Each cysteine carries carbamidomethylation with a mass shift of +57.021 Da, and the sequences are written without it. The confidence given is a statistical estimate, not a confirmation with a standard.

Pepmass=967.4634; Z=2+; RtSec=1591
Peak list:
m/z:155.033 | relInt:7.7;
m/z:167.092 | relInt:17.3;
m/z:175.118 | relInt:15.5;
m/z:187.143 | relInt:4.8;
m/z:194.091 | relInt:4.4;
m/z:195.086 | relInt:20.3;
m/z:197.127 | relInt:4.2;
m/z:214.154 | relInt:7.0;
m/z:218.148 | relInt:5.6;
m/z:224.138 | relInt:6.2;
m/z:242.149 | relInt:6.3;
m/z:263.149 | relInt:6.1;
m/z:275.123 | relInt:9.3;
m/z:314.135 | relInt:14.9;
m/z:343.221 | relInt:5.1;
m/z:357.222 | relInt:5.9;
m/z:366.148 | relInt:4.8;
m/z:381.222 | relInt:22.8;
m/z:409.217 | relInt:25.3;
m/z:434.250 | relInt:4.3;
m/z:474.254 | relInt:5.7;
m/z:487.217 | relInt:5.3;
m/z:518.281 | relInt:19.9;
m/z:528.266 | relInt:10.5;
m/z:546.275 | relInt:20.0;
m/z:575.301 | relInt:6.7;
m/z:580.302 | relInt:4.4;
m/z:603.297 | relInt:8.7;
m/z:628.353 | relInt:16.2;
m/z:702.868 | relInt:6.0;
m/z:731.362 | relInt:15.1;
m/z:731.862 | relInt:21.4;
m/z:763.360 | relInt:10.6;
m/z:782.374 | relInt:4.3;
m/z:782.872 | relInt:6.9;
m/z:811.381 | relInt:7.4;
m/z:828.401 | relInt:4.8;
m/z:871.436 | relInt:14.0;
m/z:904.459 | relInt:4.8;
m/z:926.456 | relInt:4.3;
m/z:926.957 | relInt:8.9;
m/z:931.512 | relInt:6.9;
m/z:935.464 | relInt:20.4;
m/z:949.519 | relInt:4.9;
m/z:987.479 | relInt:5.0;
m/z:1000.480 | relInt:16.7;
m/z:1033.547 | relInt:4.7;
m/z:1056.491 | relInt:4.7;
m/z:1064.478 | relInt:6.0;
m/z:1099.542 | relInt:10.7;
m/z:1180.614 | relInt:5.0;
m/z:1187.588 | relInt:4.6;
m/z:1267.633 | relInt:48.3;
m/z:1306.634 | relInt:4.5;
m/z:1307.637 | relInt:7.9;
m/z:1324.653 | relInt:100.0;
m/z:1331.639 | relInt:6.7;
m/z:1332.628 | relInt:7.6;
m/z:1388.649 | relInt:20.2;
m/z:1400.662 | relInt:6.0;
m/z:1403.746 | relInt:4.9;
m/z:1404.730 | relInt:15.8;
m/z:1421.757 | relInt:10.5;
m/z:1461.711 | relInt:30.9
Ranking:
* TIGHHGPAVENEWM[Oxidation]ALR (0.90)
PTMs: oxidation on M14
Intensity explained: 63%
Backbone bonds with an ion: 5 of 16
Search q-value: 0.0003
Residues whose order the peaks leave open: T1-H4, P7-V9, E10-L16
What each peak is: {"175.118": "y1", "187.143": "a2", "197.127": "b2-H2O", "381.222": "a4", "409.217": "b4", "518.281": "a5", "528.266": "b5-H2O", "546.275": "b5", "575.301": "a6", "603.297": "b6", "628.353": "y5-CH4SO", "731.362": "y13-CH4SO++", "731.862": "y13-CH4SO++ M+1", "763.360": "y13++", "871.436": "y7-CH4SO", "935.464": "parent-CH4SO++", "1000.480": "y8-CH4SO", "1064.478": "y8", "1099.542": "y9-CH4SO", "1267.633": "y11-CH4SO", "1324.653": "y12-CH4SO", "1331.639": "y11", "1388.649": "y12", "1461.711": "y13-CH4SO"}

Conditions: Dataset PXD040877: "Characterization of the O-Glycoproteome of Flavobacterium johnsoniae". The sample was taken from Flavobacterium johnsoniae UW101. The sample: strain: UW101; material: soluble fraction; extract: SDS-PAGE gel bands, trypsin digest. Protease used: trypsin. Instrument used: Orbitrap Fusion Lumos.